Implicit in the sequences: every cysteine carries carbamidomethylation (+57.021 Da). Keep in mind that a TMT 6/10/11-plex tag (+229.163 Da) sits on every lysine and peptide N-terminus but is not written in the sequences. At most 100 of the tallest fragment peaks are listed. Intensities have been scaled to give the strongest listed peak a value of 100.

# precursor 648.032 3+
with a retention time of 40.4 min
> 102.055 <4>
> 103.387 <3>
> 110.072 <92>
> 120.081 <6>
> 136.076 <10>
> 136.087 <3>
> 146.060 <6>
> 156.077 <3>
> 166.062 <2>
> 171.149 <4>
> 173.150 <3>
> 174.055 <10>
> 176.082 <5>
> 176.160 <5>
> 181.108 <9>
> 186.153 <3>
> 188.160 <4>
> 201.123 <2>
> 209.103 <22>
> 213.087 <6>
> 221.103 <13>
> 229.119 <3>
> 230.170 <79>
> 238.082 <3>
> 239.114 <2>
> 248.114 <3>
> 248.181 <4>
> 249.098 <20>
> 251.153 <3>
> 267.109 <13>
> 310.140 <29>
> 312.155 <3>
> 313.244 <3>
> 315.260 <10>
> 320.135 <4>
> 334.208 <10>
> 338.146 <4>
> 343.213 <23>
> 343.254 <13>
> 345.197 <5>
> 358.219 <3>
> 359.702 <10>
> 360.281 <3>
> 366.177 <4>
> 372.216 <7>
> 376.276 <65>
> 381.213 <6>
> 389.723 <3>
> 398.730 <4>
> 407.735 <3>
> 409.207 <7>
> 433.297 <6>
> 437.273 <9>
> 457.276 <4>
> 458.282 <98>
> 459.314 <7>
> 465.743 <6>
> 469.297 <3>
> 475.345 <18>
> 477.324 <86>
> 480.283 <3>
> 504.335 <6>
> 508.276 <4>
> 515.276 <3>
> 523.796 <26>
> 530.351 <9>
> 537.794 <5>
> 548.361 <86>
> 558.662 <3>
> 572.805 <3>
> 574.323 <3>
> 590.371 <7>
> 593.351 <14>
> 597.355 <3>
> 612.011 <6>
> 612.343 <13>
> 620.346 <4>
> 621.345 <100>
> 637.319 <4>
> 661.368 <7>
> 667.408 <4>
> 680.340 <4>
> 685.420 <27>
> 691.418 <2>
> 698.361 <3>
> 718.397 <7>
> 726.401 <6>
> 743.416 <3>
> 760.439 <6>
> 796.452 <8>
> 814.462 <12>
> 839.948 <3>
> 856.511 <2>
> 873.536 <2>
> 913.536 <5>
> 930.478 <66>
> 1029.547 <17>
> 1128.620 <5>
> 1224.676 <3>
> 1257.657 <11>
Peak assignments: 102.055 is immonium E, 110.072 is immonium H, 136.076 is immonium Y, 181.108 is internal-HA-CO, 201.123 is internal-VE-CO, 209.103 is internal-HA, 213.087 is internal-PD, 229.119 is internal-VE, 230.170 is whole tag, 239.114 is internal-EH-CO, 249.098 is internal-EH-H2O, 267.109 is internal-EH, 310.140 is internal-PPD, 312.155 is internal-PDV, 315.260 is a1, 320.135 is internal-EHA-H2O, 334.208 is y4-H2O++, 338.146 is internal-EHA, 343.213 is y4++, 343.254 is b1, 366.177 is internal-VEH, 376.276 is y1, 398.730 is y5-H2O++, 407.735 is y5++, 409.207 is internal-PPDV, 458.282 is b2, 459.314 is y2-H2O, 477.324 is y2, 508.276 is internal-PPDVV, 530.351 is y3-H2O, 548.361 is y3, 593.351 is a3, 621.345 is b3, 637.319 is internal-PPDVVE, 661.368 is y10++, 667.408 is y4-H2O, 685.420 is y4, 718.397 is b4, 796.452 is y5-H2O, 814.462 is y5, 913.536 is y6, 930.478 is b6, 1029.547 is b7, 1128.620 is b8, 1224.676 is y9, 1257.657 is b9
Putative peptide: IDYPPDVVEHATK (confidence 90%)
Modifications: only the fixed ones
Elemental formula: C83[13C]8H142N18[15N]2O26
Backbone bonds with an ion: 11 of 12
Protein match: Inter-alpha-trypsin inhibitor heavy chain H5 (Itih5, Q8BJD1)
Organism: Mus musculus
Order not fixed by the main ion series: P5-D6

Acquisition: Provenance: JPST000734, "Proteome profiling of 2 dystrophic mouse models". The sample material stems from Mus musculus. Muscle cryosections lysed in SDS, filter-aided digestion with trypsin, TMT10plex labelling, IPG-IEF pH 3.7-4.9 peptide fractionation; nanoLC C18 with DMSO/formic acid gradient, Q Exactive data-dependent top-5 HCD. Sample conditions: strain: C57BL/6 background; material: tibialis anterior muscle; health: mixed: healthy and Duchenne muscular dystrophy models; time: 80 weeks of age; multiplexed genotypes: wild type, mdx, mdx52 (3 mice each); fraction: IEF fraction 47. The peptides result from digestion with trypsin. Instrument: Q Exactive, HCD.